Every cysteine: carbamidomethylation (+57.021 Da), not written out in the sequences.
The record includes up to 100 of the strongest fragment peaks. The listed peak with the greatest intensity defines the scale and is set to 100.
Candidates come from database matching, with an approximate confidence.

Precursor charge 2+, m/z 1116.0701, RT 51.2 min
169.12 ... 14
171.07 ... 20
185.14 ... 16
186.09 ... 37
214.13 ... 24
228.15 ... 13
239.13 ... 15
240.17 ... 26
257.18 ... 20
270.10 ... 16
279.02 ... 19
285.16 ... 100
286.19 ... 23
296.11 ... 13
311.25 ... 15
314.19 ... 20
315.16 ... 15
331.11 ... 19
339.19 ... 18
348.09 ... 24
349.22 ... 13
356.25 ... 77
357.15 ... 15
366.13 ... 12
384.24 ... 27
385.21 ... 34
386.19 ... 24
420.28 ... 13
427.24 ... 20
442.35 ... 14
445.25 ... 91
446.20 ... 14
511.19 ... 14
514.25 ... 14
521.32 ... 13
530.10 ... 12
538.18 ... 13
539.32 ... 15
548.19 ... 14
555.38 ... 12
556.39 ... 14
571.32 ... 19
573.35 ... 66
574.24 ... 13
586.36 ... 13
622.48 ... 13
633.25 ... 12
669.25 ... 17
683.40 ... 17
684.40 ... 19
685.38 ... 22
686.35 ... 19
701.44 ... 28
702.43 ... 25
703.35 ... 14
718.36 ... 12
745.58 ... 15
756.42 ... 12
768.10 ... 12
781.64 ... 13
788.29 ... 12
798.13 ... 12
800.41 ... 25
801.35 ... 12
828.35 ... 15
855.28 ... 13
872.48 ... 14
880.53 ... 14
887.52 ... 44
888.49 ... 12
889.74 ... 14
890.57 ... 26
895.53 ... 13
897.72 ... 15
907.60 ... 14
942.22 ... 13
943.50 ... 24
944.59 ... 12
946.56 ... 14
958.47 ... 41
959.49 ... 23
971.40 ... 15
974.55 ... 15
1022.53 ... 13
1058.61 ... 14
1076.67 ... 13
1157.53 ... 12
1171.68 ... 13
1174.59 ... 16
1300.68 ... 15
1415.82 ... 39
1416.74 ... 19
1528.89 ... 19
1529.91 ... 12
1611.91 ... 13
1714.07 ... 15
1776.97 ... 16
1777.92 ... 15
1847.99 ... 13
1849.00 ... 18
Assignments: 348.09 -> y3+ +SEI | 445.25 -> y4+ +P | 573.35 -> y5+ +K | 701.44 -> y6+ +Q | 800.41 -> y7+ +V | 887.52 -> y8+ +S | 958.47 -> y9+ +A | 1171.68 -> y11+ +NV | 586.36 -> y11++ | 1300.68 -> y12+ +E | 1415.82 -> y13+ +D | 1528.89 -> y14+ +L | 1776.97 -> y16+ +TM[Oxidation] | 1847.99 -> y17+ +A | 171.07 -> b2+ +VA | 285.16 -> b3+ +N | 384.24 -> b4+ +V | 556.39 -> b6+ +AT | 703.35 -> b7+ +M[Oxidation] | 1174.59 -> b11+ | 555.38 -> y5-H2O+ | 683.40 -> y6-H2O+ | 684.40 -> y6-NH3+ | 539.32 -> b6-NH3+ | 685.38 -> b7-H2O+ | 1157.53 -> b11-NH3+ | 257.18 -> a3+ | 356.25 -> a4+ | 427.24 -> a5+ or y4-H2O+ | 446.20 -> y4+ 13C | 574.24 -> y5+ 13C | 801.35 -> y7+ 13C | 888.49 -> y8+ 13C | 959.49 -> y9+ 13C | 1416.74 -> y13+ 13C | 1529.91 -> y14+ 13C | 1777.92 -> y16+ 13C | 1849.00 -> y17+ 13C
Hits:
  VANVATM[Oxidation]LDENVASVQKPSEI (very high, 99%)
Mods: oxidation on M7; Molecular formula: C94H159N25O35S; Calculated monoisotopic mass: 2230.1151 Da; Error: +4.7 ppm; Order taken from the database: V1-A2, S19-I21

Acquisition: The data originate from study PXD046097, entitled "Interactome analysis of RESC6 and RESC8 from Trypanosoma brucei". The sample material stems from Trypanosoma brucei. The study asks how the organizer protein RESC14 shapes protein interactions within the RNA editing substrate binding complex in Trypanosoma brucei mitochondria. RESC6 and RESC8 were TurboID-tagged in a RESC14 RNAi background, biotinylated mitochondrial proteins were pulled down with streptavidin, and the parental 29-13 cells served as the negative control. Recorded for this sample: strain: procyclic form 29-13; material: mitochondrial extract; extract: streptavidin pulldown of biotinylated proteins; genotype: RESC8-TurboID, RESC14 RNAi. The digesting enzyme was trypsin. MS instrument: Orbitrap Fusion Lumos | fragmentation: HCD. Low-resolution MS/MS; allow 0.5 m/z on fragment masses.